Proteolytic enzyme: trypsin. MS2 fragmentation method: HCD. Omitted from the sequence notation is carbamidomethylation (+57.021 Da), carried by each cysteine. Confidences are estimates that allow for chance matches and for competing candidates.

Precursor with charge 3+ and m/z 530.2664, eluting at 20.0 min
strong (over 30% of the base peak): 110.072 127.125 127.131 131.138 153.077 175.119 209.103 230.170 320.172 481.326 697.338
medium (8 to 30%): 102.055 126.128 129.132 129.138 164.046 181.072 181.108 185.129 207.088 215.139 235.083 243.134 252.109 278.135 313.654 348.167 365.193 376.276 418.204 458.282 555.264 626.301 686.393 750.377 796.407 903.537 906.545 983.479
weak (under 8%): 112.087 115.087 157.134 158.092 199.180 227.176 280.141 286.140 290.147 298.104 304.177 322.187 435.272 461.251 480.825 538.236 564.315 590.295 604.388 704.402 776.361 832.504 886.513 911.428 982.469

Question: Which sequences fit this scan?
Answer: (+43.01)-HALLEADVAAHQDR
Confidence in the match: 99%
Other candidates: none found

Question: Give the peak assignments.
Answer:
H immonium 110.072
y1 175.119
y6 697.338
a1 153.077
b2 252.109
y4 555.264
y5 626.301
b1 181.072
y3 418.204
y4++ 278.135
b3 365.193
y5++ 313.654
y7 796.407
E immonium 102.055
y1-NH3 158.092
y2 290.147
y4-NH3 538.236
y9 982.469
internal-ADV 286.140
y8 911.428
R-NH3 immonium 112.087
internal-AAH 280.141

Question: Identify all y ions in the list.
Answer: y1, y2, y3, y4, y5, y6, y7, y8 and y9.

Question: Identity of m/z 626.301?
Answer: m/z 626.301 represents y5, namely the last 5 residues (AHQDR), charge 1+.

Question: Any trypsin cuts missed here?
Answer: There are none.